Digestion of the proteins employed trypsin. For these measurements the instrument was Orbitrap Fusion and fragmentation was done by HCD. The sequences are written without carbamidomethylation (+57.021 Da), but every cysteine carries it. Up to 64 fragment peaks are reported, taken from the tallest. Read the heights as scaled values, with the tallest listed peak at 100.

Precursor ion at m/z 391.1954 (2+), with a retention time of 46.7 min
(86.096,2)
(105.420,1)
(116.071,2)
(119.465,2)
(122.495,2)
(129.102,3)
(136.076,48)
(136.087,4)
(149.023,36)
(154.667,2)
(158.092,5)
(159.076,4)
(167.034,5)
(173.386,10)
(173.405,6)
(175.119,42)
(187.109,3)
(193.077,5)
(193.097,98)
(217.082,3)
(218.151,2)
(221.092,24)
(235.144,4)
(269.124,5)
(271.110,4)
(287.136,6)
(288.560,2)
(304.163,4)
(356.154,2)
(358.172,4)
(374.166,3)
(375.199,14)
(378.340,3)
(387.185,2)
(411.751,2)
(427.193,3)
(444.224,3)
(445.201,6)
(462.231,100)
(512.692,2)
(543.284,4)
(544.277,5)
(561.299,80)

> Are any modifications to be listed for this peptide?
Nope.

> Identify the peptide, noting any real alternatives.
GYVSAER
Conf.: confident

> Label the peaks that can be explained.
175.119 (y_1) | 304.163 (y_2) | 375.199 (y_3) | 462.231 (y_4) | 561.299 (y_5) | 221.092 (b_2) | 158.092 (y_1-NH3) | 287.136 (y_2-NH3) | 358.172 (y_3-NH3) | 444.224 (y_4-H2O) | 445.201 (y_4-NH3) | 543.284 (y_5-H2O) | 544.277 (y_5-NH3) | 193.097 (a_2) | 159.076 (int. SA) | 187.109 (int. VS) | 387.185 (int. VSAE) | 136.076 (Imm-Y)

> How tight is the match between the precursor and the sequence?
The error is -0.5 ppm, given a calculated m/z of 391.1956.

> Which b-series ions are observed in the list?
b2.